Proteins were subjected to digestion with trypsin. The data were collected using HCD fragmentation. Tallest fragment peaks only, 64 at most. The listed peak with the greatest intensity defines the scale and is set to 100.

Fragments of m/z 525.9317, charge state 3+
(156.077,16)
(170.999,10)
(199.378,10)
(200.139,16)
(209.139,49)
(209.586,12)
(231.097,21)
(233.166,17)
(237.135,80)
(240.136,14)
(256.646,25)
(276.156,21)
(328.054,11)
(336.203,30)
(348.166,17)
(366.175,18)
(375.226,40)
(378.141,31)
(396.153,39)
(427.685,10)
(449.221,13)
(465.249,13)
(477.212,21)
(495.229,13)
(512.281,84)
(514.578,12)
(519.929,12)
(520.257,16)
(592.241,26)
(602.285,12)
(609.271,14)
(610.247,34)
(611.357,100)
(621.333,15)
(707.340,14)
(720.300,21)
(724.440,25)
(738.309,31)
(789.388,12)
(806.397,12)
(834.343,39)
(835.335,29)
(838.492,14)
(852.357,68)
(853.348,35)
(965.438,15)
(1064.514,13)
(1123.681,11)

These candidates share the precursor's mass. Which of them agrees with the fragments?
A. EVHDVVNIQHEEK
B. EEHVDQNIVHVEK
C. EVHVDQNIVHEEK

B, peptide EEHVDQNIVHVEK. Per candidate, the matched b and y ions number 3 for A, 14 for B and 3 for C.

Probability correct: 0.99
Annotation: {"611.357": "y_5", "512.281": "y_4", "237.135": "internal HV", "852.357": "b_7", "209.139": "internal HV-CO", "375.226": "y_3", "834.343": "b_7-H2O", "396.153": "b_3", "610.247": "b_5", "738.309": "b_6", "378.141": "b_3-H2O", "336.203": "internal VHV", "835.335": "b_7-NH3", "592.241": "b_5-H2O", "256.646": "y_4²⁺", "724.440": "y_6", "231.097": "a_2", "276.156": "y_2", "477.212": "b_4-H2O", "720.300": "b_6-H2O", "520.257": "prec-NH3³⁺", "965.438": "b_8", "838.492": "y_7", "1064.514": "b_9", "465.249": "internal VHVE", "495.229": "b_4", "519.929": "prec-H2O³⁺"}